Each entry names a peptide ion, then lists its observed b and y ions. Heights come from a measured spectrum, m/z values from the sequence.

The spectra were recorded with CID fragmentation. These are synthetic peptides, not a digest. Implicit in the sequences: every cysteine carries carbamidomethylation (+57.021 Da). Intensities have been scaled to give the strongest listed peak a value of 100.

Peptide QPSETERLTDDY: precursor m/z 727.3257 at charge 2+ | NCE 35
297.108 22 y2
313.151 2 b3
412.135 14 y3
442.193 6 b4
471.238 12 b8 2+
513.183 29 y4
521.762 4 b9 2+
543.241 5 b5
571.254 2 y9 2+
579.275 16 b10 2+
614.770 4 y10 2+
626.267 20 y5
636.789 100 b11 2+
663.296 2 y11 2+
672.284 7 b6
782.368 22 y6
828.385 31 b7
911.411 11 y7
941.469 45 b8
1012.458 33 y8
1042.516 59 b9
1141.501 7 y9
1157.543 30 b10
1272.570 5 b11

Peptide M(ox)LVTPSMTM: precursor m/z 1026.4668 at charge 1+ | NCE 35
360.195 3 b3
382.146 3 y3
461.243 9 b4
558.296 16 b5
566.231 100 y5
645.328 7 b6
667.279 55 y6
766.347 7 y7
776.368 21 b7
877.416 23 b8

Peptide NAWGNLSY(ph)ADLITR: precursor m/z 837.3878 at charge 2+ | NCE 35
276.167 12 y2
372.167 16 b3
389.251 15 y3
429.188 6 b4
502.335 12 y4
509.734 2 y8 2+
543.231 6 b5
617.362 11 y5
623.297 3 y10 2+
651.808 4 y11 2+
656.315 12 b6
688.399 20 y6
743.347 5 b7
744.848 100 y12 2+
780.366 13 y13 2+
931.428 21 y7
986.377 4 b8
1018.461 56 y8
1057.414 4 b9
1131.545 22 y9
1172.441 5 b10
1245.588 12 y10
1285.525 13 b11
1302.609 50 y11
1398.609 12 b12
1488.688 3 y12
1499.657 2 b13

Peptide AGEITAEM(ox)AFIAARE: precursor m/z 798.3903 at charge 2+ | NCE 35
258.108 4 b3
304.162 20 y2
371.193 6 b4
375.199 27 y3
446.236 100 y4
472.240 6 b5
543.277 7 b6
559.320 56 y5
613.298 3 y11 2+
669.840 11 y12 2+
672.320 6 b7
706.388 35 y6
724.864 41 b14 2+
734.361 3 y13 2+
762.872 3 y14 2+
777.425 22 y7
819.355 6 b8
890.392 18 b9
924.461 24 y8
1037.461 40 b10
1053.503 44 y9
1124.541 38 y10
1150.545 70 b11
1221.582 31 b12
1225.588 48 y11
1292.619 23 b13
1338.672 2 y12

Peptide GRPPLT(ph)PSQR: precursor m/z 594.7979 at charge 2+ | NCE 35
175.119 2 y1
214.130 8 b2
303.178 2 y2
390.210 1 y3
391.184 2 y6 2+
439.710 3 y7 2+
487.262 100 y4
488.237 20 y8 2+
507.742 1 b9 2+
521.319 4 b5
566.287 2 y9 2+
668.276 2 y5
702.333 4 b6
781.360 1 y6
878.413 4 y7
975.466 20 y8
1014.477 1 b9